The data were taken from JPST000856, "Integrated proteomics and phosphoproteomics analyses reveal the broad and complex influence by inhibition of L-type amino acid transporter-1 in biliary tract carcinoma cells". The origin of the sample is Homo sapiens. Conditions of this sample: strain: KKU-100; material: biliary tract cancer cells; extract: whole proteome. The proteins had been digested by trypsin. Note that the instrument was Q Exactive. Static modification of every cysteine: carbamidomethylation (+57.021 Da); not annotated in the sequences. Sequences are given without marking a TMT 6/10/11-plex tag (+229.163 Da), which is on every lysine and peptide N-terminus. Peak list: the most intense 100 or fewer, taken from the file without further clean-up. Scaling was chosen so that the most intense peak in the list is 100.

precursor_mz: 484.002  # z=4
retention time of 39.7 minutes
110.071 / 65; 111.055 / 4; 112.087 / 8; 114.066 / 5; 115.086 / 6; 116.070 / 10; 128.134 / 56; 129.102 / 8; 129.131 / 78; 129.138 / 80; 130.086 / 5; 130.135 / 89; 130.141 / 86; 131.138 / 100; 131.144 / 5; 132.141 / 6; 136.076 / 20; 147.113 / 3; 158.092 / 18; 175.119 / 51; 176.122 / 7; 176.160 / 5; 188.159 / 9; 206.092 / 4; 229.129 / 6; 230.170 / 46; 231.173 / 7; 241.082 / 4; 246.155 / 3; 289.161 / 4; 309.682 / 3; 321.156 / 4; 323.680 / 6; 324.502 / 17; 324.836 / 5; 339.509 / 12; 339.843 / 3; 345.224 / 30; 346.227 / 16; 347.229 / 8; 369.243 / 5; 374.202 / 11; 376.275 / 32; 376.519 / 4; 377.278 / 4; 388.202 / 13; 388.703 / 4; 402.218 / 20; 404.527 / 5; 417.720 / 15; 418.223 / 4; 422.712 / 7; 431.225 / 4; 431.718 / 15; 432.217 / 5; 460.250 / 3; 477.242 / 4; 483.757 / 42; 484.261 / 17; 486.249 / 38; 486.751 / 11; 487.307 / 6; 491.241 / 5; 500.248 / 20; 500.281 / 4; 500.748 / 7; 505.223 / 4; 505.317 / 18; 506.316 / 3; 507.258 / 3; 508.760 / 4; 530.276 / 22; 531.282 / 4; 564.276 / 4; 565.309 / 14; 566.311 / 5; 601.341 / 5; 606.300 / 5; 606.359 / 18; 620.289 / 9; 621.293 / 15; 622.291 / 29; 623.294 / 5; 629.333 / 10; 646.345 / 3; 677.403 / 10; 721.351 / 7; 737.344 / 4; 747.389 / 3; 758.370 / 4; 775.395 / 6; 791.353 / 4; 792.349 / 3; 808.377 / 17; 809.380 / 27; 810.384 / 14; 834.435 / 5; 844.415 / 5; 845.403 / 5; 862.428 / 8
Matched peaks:
ion	m/z
immonium H	110.071
immonium R-NH3	112.087
tag reporter	128.134
tag reporter	129.131
tag reporter	129.138
tag reporter	130.135
tag reporter	130.141
tag reporter	131.138
tag reporter	131.144
tag reporter iso1	132.141
intact tag	230.170
intact tag iso1	231.173
b3++	323.680
y1	376.275
b7+++	376.519
y1 iso1	377.278
b4++	388.202
b4++ iso1	388.703
b5-H2O++	422.712
b5++	431.718
b5++ iso1	432.217
y2-H2O	487.307
b6-H2O++	491.241
b6++	500.248
b2-NH3	500.281
b6++ iso1	500.748
y2	505.317
y2 iso1	506.316
b7++	564.276
y3	606.359
b8-NH3++	620.289
b3-NH3	629.333
y4	677.403
b4-NH3	758.370
b4	775.395
a5	834.435
b5-H2O	844.415
b5-NH3	845.403
b5	862.428
Assignment: RMEESHQEATEK (prob. 0.99)
PTMs: only the fixed ones | Formula: C74[13C]8H135N21[15N]2O28S | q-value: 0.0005 | Organism: Homo sapiens | Measured neutral mass: 1931.979 Da | Order taken from the database: R1-E3